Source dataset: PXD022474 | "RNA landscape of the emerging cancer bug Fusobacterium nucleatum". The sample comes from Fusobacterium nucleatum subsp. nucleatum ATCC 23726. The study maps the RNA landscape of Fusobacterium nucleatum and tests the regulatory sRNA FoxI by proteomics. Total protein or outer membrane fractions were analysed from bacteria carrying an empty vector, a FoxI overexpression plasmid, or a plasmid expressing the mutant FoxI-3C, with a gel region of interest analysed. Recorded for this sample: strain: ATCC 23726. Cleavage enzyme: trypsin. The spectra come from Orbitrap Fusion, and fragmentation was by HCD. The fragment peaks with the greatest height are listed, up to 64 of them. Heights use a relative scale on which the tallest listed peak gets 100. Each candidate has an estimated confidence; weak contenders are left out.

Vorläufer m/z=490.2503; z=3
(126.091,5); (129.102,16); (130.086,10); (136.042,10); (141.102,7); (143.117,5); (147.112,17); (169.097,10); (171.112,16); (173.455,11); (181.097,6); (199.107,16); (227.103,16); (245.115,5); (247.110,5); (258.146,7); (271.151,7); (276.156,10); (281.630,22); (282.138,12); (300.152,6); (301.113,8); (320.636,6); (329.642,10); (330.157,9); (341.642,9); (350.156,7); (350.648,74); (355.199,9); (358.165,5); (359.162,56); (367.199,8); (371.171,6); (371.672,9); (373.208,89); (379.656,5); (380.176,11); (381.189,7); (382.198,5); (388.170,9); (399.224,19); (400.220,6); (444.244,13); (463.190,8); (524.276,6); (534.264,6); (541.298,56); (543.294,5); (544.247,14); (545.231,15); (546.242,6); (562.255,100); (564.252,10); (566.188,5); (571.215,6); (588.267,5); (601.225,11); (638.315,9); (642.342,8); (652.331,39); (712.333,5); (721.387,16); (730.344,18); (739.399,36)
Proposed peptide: K(cm)EVM(ox)PAPTPAPEK
Certainty: 0.65
Measured neutral mass: 1467.729 Da
Annotated peaks: 147.112 (y1) | 276.156 (y2) | 373.208 (y3) | 444.244 (y4) | 541.298 (y5) | 271.151 (y5^2+) | 642.342 (y6) | 739.399 (y7) | 562.255 (b4) | 281.630 (b4^2+) | 330.157 (b5^2+) | 730.344 (b6) | 129.102 (y1-H2O) | 130.086 (y1-NH3) | 258.146 (y2-H2O) | 355.199 (y3-H2O) | 524.276 (y5-NH3) | 721.387 (y7-H2O) | 199.107 (b3-H2O^2+) | 544.247 (b4-H2O) | 545.231 (b4-NH3) | 712.333 (b6-H2O) | 141.102 (internal PA-CO) | 169.097 (internal PA) | 227.103 (internal PE) | 247.110 (internal VM(ox)) | 367.199 (internal PAPT)